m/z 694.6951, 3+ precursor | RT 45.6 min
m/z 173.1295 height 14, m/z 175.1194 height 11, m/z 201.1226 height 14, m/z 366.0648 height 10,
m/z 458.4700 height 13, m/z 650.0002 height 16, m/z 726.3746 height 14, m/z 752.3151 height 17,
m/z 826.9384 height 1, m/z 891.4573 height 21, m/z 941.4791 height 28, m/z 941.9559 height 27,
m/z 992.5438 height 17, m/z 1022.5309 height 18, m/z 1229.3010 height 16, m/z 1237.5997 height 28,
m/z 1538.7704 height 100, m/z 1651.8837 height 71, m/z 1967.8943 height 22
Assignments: 1538.7704 is y13; 1651.8837 is y14; 1237.5997 is y10; 941.4791 is y16++; 1022.5309 is y8; 173.1295 is a2; 201.1226 is b2; 726.3746 is y12++; 175.1194 is y1
Rank 1: VTTEISTISQFNSEELKR (prob. 0.90)
Modified residues: none
Calculated monoisotopic mass: 2081.0641 Da
Matched intensity: 65%
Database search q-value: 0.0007
Order not shown by the fragments: V1-T2, T3-E4, T7-I8, S9-Q10, F11-K17

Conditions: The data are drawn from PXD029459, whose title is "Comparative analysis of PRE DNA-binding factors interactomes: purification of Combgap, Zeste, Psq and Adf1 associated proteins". Source species: Drosophila melanogaster. Sample details: strain: S2 cells; material: nuclear extract; extract: immunoprecipitation eluate. Digested with trypsin. The experiment used Orbitrap Fusion Lumos as its mass spectrometer.